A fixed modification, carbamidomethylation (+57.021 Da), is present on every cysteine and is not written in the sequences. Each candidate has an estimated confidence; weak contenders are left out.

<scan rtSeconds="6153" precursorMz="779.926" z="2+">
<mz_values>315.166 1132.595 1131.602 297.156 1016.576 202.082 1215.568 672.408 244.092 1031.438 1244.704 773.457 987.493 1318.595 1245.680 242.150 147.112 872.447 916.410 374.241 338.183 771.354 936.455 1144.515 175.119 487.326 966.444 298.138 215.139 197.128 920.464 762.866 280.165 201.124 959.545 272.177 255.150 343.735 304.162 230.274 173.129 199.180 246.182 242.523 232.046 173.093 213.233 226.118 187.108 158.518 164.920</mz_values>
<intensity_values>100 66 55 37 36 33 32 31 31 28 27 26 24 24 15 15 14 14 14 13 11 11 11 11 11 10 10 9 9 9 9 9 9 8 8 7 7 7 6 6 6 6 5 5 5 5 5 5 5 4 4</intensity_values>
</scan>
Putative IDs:
  NSLIDGSVTGQLQVK 0.99
Modifications: none
Chemical formula: C66H115N19O24
Monoisotopic mass: 1557.8362 Da
Share of listed intensity explained: 51%
Cleavages seen: 11 of 14
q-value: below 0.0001
Precursor neutral mass: 1557.837 Da
Labelled peaks: 147.112 [y1] | 246.182 [y2] | 374.241 [y3] | 487.326 [y4] | 672.408 [y6] | 773.457 [y7] | 959.545 [y9] | 1016.576 [y10] | 1131.602 [y11] | 1244.704 [y12] | 202.082 [b2] | 315.166 [b3] | 297.156 [b3-H2O] | 298.138 [b3-NH3] | 173.129 [int SL-CO] | 187.108 [int SV] | 201.124 [int SL] | 242.150 [int QL]

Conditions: Conditions of this sample: organism: Bdellovibrio bacteriovorus; material: cells; extract: whole cell extract; method: Q Exactive, HCD, 120 min gradient. The peptides come from proteins digested with trypsin. Fragmentation | HCD.